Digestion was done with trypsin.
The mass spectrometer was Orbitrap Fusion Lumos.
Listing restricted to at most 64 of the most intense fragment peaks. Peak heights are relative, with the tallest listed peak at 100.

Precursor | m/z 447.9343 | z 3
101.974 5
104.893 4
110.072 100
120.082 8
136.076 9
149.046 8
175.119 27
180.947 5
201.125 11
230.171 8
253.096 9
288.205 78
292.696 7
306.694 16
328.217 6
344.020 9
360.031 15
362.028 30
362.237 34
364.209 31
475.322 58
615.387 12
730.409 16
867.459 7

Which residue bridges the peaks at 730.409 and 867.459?
The peaks are 137.050 apart, matching histidine (H) with residue mass 137.059.

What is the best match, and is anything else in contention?
(+304.21)-GLHDLVDIR
Match confidence: 99%

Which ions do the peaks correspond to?
110.072 imm(H), 175.119 y1, 253.096 int HD, 288.205 y2, 306.694 b3++, 362.237 b1, 364.209 b4++, 475.322 b2, 615.387 y5, 730.409 y6, 867.459 y7